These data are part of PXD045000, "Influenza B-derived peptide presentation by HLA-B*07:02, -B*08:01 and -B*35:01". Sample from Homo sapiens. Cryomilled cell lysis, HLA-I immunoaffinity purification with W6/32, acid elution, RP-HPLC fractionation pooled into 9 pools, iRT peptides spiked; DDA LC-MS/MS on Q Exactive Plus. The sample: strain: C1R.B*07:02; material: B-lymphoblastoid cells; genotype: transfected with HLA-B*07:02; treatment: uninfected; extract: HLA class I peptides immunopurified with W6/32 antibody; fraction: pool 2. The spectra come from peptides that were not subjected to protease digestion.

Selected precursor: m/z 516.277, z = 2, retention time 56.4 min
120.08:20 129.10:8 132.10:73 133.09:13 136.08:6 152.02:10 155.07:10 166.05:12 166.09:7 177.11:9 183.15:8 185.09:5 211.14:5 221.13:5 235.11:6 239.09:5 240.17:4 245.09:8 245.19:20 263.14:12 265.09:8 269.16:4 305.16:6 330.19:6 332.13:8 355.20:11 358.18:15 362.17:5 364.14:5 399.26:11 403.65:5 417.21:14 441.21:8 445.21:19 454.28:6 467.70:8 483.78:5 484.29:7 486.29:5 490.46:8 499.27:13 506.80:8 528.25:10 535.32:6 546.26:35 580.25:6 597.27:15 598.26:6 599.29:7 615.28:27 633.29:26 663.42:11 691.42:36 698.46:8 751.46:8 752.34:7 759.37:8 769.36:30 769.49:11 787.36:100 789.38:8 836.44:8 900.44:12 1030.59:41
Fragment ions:
y1	132.10
y2	245.19
y4	399.26
y5	486.29
b2	185.09
b3	332.13
b4	445.21
b5	546.26
b6	633.29
b8	787.36
b9	900.44
b5-H2O	528.25
b6-H2O	615.28
b8-H2O	769.36
a4	417.21
a8	759.37
internal-PM[+15.9949]	245.09
internal-SPGI	355.20
internal-PM[+15.9949]I	358.18
Candidates, best first:
* SPM[+15.9949]ITSPGIL | very strong
Formula: C45H78N10O15S
Explained intensity: 51%
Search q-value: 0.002
Order not fixed by the main ion series: S1-P2, P7-G8